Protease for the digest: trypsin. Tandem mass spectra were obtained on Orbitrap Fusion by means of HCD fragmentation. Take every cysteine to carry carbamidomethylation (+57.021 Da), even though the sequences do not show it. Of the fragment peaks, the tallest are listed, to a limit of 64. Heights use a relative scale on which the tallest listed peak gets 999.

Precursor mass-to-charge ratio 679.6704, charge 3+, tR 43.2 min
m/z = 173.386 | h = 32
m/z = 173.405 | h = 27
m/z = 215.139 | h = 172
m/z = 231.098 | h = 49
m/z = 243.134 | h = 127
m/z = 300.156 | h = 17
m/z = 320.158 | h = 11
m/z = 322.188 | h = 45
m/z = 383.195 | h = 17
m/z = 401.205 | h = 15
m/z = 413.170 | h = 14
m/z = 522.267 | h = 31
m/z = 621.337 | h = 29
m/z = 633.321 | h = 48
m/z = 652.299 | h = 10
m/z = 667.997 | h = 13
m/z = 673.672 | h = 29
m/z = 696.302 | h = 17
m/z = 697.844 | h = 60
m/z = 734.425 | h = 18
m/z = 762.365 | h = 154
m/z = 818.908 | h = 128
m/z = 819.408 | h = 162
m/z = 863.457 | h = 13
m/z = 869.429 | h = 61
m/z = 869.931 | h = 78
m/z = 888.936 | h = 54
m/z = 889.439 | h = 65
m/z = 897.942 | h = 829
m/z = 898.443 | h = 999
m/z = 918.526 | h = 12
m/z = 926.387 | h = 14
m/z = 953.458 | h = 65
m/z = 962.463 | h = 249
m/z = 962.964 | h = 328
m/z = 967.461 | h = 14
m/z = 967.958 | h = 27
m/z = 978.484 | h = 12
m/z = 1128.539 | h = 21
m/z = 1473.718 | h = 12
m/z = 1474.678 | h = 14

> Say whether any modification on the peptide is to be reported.
Modifications to report: none.

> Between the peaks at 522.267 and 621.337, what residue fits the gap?
They sit 99.070 apart, and that matches valine (V) (residue mass 99.068).

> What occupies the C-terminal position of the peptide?
Arginine, symbol R.

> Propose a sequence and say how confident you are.
* LEGTLEEMRDELVAEFR (very strong)

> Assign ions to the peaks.
322.188 (y2), 522.267 (y4), 621.337 (y5), 734.425 (y6), 863.457 (y7), 978.484 (y8), 633.321 (y10++), 697.844 (y11++), 762.365 (y12++), 818.908 (y13++), 869.429 (y14++), 897.942 (y15++), 962.463 (y16++), 243.134 (b2), 300.156 (b3), 401.205 (b4), 652.299 (b11++), 888.936 (y15-H2O++), 889.439 (y15-NH3++), 953.458 (y16-H2O++), 383.195 (b4-H2O), 215.139 (a2), 673.672 (p-H2O+++), 819.408 (y13++ 13C), 869.931 (y14++ 13C), 898.443 (y15++ 13C), 962.964 (y16++ 13C)

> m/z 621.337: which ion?
At m/z 621.337: y5, corresponding to the last 5 residues (VAEFR), charge 1+.